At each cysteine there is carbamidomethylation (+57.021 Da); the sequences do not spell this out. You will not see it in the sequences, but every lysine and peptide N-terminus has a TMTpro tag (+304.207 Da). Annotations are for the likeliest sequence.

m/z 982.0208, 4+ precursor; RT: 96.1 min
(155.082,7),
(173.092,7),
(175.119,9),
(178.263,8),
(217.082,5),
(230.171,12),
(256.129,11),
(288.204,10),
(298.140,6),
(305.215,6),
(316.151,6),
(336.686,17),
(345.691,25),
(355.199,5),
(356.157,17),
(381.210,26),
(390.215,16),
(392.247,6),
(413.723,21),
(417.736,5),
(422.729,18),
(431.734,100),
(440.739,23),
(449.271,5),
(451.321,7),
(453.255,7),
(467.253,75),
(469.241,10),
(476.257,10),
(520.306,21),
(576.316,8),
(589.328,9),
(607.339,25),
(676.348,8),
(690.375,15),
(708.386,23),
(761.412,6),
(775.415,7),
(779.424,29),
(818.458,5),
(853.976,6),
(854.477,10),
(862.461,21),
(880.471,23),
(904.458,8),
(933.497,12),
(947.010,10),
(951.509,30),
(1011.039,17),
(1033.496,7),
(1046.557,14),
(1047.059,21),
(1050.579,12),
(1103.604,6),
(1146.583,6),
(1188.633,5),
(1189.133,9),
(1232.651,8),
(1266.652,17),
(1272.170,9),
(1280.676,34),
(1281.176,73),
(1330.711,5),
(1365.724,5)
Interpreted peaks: 175.119 = y1; 288.204 = y2; 676.348 = y5; 775.415 = y6; 904.458 = y7; 1033.496 = y8; 1146.583 = y9; 818.458 = y11²⁺; 853.976 = y12²⁺; 947.010 = y14²⁺; 1011.039 = y16²⁺; 1046.557 = y17²⁺; 1188.633 = y20²⁺; 1280.676 = y22²⁺; 392.247 = b1; 449.271 = b2; 520.306 = b3; 607.339 = b4; 708.386 = b5; 779.424 = b6; 880.471 = b7; 951.509 = b8; 1050.579 = b9; 1266.652 = b11; 1365.724 = b12; 1272.170 = y22-NH3²⁺; 589.328 = b4-H2O; 690.375 = b5-H2O; 761.412 = b6-H2O; 862.461 = b7-H2O; 933.497 = b8-H2O; 155.082 = int. TA-H2O; 173.092 = int. TA; 217.082 = int. TD; 298.140 = int. VTD-H2O; 316.151 = int. VTD; 356.157 = int. PSGN; 469.241 = int. PSGNL; 305.215 = cleaved tag; 854.477 = y12²⁺ M+1; 1047.059 = y17²⁺ M+1; 1189.133 = y20²⁺ M+1; 1281.176 = y22²⁺ M+1
Candidate: SGASTATAVTDVPSGNLAGAGEAGKLEEVMQELR, 99%
Mods: only the fixed ones
Formula: C153[13C]14H280N42[15N]4O59S
Error: +3.7 ppm
Backbone bonds with an ion: 24 of 33
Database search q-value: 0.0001
Measured neutral mass: 3924.054 Da

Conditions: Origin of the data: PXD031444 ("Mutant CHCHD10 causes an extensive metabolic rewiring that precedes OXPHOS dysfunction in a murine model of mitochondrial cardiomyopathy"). Sample from Mus musculus. Recorded for this sample: material: heart. Digested with trypsin. The measurements used Orbitrap Fusion Lumos as the mass spectrometer and HCD for fragmentation.